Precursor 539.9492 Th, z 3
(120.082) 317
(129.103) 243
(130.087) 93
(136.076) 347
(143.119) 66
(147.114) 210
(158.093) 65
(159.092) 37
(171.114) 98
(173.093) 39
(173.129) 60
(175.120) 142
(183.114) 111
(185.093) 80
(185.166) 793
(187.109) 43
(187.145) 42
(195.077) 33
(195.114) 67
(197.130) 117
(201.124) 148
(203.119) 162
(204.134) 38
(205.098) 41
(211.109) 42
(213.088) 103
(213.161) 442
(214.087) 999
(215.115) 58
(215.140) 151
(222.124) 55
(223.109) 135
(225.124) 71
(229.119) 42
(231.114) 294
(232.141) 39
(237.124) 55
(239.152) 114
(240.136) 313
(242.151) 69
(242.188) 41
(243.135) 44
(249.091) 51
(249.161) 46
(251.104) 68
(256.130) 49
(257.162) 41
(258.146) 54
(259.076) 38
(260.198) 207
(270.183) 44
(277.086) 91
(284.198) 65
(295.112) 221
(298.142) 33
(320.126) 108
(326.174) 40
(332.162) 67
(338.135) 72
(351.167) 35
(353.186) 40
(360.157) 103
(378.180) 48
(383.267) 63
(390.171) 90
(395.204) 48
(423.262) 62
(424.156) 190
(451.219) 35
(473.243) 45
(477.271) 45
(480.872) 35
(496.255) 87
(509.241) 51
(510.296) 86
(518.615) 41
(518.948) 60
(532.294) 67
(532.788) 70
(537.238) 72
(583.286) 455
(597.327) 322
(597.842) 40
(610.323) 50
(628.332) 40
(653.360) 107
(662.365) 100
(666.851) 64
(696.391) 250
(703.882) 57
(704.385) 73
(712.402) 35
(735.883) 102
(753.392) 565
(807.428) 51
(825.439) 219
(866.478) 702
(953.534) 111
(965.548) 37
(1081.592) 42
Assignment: FM(ox)EIQKEVSSYLK
Assignment confidence: 99%
Modifications: oxidation on M2
Chemical formula: C73H116N16O23S
Intensity explained: 37%
Bonds covered: 12 of 12
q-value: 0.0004
Peaks accounted for: 120.082 (immonium F), 129.103 (y1-H2O), 130.087 (y1-NH3), 136.076 (immonium Y), 147.114 (y1), 231.114 (b2-CH4SO), 242.188 (y2-H2O), 260.198 (y2), 295.112 (b2), 320.126 (int SSY-H2O), 338.135 (int SSY), 360.157 (b3-CH4SO), 390.171 (int M(ox)EI), 423.262 (y3), 424.156 (b3), 451.219 (int SSYL), 473.243 (b4-CH4SO), 477.271 (y8++), 510.296 (y4), 518.615 (parent-CH4SO+++), 518.948 (parent-CH4SO+++ isotope), 532.294 (y9-H2O++), 532.788 (y9-NH3++), 537.238 (b4), 597.327 (y5), 597.842 (y10++), 653.360 (y11-H2O++), 662.365 (y11++), 696.391 (y6), 703.882 (y12-CH4SO++), 704.385 (y12-CH4SO++ isotope), 735.883 (y12++), 807.428 (y7-H2O), 825.439 (y7), 953.534 (y8), 1081.592 (y9)

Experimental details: Sample organism: Mytilus galloprovincialis. Sample conditions: material: digestive gland. enzyme=trypsin. Source instrument: LTQ Orbitrap Velos.